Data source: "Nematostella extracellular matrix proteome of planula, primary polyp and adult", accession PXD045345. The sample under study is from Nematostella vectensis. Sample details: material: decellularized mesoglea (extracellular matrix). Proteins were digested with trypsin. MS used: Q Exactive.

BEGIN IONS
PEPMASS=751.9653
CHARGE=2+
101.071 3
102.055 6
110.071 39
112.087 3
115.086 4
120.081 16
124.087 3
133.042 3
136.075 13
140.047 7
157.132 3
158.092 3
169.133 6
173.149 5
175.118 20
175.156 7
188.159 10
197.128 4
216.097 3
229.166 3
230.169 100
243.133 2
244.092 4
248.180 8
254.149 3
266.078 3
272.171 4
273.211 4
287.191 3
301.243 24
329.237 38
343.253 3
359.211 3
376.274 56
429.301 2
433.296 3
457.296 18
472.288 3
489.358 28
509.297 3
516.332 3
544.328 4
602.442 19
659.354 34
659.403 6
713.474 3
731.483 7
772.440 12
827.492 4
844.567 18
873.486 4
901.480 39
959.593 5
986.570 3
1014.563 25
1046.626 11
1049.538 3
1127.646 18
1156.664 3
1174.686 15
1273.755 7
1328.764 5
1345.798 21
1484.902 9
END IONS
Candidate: [TMT6plex]-VQSDLEILK[TMT6plex]
Match confidence: firm, 99%
Formula: C62[13C]8H121N13[15N]2O20
Mass error: +2.6 ppm
Share of listed intensity explained: 67%
Cleavages seen: 8 of 8
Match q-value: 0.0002
Protein match: Ammonium transporter (NEMVEDRAFT_v1g158535, A7RH04)
Precursor neutral mass: 1501.916 Da
Stretches of unproven order: none
Peak annotations:
376.274 → y1
489.358 → y2
602.442 → y3
731.483 → y4
844.567 → y5
959.593 → y6
1046.626 → y7
1174.686 → y8
329.237 → b1
457.296 → b2
544.328 → b3
659.354 → b4
772.440 → b5
901.480 → b6
1014.563 → b7
1127.646 → b8
713.474 → y4-H2O
1156.664 → y8-H2O
301.243 → a1
429.301 → a2
516.332 → a3
873.486 → a6
986.570 → a7
216.097 → int(QS)
243.133 → int(LE)
101.071 → immonium Q
102.055 → immonium E
230.169 → tag ion